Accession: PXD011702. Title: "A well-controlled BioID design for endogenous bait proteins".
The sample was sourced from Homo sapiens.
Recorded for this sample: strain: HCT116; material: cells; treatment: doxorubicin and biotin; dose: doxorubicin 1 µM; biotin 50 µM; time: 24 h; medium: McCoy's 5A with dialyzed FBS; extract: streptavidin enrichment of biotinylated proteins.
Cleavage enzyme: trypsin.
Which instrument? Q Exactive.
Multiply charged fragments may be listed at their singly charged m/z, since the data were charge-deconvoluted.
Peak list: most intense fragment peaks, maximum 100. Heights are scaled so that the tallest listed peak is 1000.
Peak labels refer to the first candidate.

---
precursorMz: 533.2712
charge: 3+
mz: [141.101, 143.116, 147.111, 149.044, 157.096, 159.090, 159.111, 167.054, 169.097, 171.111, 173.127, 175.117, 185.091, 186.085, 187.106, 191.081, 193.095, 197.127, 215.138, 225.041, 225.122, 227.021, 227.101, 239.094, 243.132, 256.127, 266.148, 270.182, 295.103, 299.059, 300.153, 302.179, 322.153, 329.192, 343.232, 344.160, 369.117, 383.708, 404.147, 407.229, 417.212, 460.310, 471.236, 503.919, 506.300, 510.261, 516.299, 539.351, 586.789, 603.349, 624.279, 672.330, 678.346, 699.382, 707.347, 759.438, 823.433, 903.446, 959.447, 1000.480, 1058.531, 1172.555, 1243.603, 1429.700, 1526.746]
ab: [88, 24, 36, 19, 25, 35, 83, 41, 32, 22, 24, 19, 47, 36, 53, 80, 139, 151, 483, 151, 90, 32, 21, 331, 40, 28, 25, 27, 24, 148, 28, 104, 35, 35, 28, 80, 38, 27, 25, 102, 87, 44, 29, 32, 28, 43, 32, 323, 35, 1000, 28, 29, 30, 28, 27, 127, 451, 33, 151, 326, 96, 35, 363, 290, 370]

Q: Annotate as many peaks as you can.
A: 147.111 -> y1 +K, 460.310 -> y4 +LSL, 678.346 -> y6 +CD, 959.447 -> y9 +GSH, 1058.531 -> y10 +V, 1172.555 -> y11 +N, 586.789 -> y11++, 1243.603 -> y12 +A, 1429.700 -> y14 +SV, 1526.746 -> y15 +P, 169.097 -> b2 +AP, 256.127 -> b3 +S, 141.101 -> a2

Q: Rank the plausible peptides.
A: {"APSVANVGSHCDLSLK": "99%"}

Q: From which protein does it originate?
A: Filamin-A (FLNA, P21333), residues 2150 to 2165.

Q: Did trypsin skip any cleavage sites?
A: No.

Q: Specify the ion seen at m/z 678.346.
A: Identity of m/z 678.346: y6 - the last 6 residues (CDLSLK), charge 1+.

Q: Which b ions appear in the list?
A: b2 and b3.